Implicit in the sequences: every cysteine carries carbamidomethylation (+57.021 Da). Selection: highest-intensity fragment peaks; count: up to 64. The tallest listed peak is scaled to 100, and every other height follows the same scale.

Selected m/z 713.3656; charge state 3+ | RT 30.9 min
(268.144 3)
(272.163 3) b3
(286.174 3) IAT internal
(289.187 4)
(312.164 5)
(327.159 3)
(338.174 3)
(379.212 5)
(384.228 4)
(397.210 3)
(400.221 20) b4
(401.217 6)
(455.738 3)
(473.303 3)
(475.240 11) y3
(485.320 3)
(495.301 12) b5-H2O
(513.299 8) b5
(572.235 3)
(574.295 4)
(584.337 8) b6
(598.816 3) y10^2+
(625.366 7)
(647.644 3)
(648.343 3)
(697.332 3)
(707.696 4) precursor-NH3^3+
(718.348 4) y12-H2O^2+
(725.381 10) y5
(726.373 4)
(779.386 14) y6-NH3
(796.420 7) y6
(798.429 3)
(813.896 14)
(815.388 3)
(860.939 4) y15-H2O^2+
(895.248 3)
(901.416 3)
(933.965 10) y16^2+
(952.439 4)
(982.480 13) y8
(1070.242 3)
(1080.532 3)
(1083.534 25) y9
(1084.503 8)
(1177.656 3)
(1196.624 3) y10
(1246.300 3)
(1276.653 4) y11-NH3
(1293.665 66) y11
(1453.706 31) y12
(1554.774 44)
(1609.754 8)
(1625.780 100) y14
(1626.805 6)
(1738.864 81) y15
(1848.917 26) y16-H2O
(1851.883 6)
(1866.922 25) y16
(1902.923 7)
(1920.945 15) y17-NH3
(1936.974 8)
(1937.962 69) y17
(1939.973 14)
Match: TVAQIATCPITGEAHLYHR 0.99
PTMs: only the fixed ones; Formula: C93H148N28O28S; Calculated mass: 2137.0739 Da; Bonds covered: 13 of 18; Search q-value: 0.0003; Source protein: Large ribosomal subunit protein bL32 (rpmF, A5FM90); Location: 23-41; Organism: Flavobacterium johnsoniae; Neutral mass: 2137.075 Da

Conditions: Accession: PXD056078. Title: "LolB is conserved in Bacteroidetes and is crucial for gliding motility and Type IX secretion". The sample comes from Flavobacterium johnsoniae. Cleaved with trypsin. The measurements were made on timsTOF Pro.